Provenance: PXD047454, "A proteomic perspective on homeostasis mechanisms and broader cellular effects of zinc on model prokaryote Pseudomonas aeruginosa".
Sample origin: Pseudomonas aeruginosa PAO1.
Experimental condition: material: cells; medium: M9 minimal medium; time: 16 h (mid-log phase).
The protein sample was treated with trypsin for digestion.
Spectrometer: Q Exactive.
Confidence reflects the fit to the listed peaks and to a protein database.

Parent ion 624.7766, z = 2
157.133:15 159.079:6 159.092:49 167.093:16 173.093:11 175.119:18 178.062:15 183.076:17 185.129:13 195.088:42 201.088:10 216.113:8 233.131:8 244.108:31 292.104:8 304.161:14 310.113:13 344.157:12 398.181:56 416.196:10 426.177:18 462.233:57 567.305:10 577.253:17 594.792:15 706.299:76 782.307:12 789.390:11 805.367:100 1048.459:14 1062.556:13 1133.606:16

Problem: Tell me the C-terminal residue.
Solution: R, that is, arginine.

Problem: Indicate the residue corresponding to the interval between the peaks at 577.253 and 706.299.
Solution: gap=129.046; residue=glutamate (E); residue mass=129.043

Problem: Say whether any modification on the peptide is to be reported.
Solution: None to report.

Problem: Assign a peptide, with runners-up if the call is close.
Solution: EAGWVEDTGER
Confidence: 99%
Other contenders: none close

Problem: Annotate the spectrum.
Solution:
mz,ion
159.092,immonium W
173.093,a2
175.119,y1
183.076,b2-H2O
201.088,b2
216.113,internal GW-CO
244.108,internal GW
304.161,y2
344.157,y3-NH3
426.177,b4-H2O
462.233,y4
577.253,y5
706.299,y6
805.367,y7
1048.459,y9

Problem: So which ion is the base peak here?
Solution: m/z 805.367 is due to y7, that is, the last 7 residues (VEDTGER), charge 1+.